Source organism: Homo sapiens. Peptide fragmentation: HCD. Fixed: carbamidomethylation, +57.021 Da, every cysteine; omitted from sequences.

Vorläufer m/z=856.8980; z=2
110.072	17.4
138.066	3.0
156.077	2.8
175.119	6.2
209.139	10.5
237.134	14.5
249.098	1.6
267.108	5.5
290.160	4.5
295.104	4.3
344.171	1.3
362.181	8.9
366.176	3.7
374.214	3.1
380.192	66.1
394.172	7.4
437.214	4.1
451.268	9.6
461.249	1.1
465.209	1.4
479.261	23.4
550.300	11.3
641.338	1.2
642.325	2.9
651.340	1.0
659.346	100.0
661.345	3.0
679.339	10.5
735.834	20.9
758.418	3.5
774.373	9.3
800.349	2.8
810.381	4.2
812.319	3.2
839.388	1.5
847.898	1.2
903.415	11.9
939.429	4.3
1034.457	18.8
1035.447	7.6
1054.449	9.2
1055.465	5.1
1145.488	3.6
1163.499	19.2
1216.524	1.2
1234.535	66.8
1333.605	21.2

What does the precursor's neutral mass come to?
1711.781 Da [(m/z − 1.00728) × 2].

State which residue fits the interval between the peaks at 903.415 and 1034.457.
Subtraction gives 131.042, which matches the residue mass of methionine (M) (131.040).

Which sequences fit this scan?
LEHVAEMEDPSTGAAR (99%)

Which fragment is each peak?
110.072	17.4 [immonium H]
138.066	3.0 [none]
156.077	2.8 [none]
175.119	6.2 [y1]
209.139	10.5 [internal HV-CO]
237.134	14.5 [internal HV]
249.098	1.6 [internal EH-H2O]
267.108	5.5 [internal EH]
290.160	4.5 [none]
295.104	4.3 [none]
344.171	1.3 [none]
362.181	8.9 [b3-H2O]
366.176	3.7 [internal EHV]
374.214	3.1 [y4]
380.192	66.1 [b3]
394.172	7.4 [none]
437.214	4.1 [internal EHVA]
451.268	9.6 [a4]
461.249	1.1 [b4-H2O]
465.209	1.4 [none]
479.261	23.4 [b4]
550.300	11.3 [b5]
641.338	1.2 [y7-H2O]
642.325	2.9 [y7-NH3]
651.340	1.0 [none]
659.346	100.0 [y7]
661.345	3.0 [none]
679.339	10.5 [b6]
735.834	20.9 [y14++]
758.418	3.5 [none]
774.373	9.3 [y8]
800.349	2.8 [y15++]
810.381	4.2 [b7]
812.319	3.2 [none]
839.388	1.5 [none]
847.898	1.2 [prec-H2O++]
903.415	11.9 [y9]
939.429	4.3 [b8]
1034.457	18.8 [y10]
1035.447	7.6 [none]
1054.449	9.2 [b9]
1055.465	5.1 [none]
1145.488	3.6 [y11-H2O]
1163.499	19.2 [y11]
1216.524	1.2 [y12-H2O]
1234.535	66.8 [y12]
1333.605	21.2 [y13]

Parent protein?
Hexokinase-3 (HK3, P52790), residues 349 to 364.

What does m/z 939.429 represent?
That peak, m/z 939.429, is b8: the first 8 residues (LEHVAEME), charge 1+.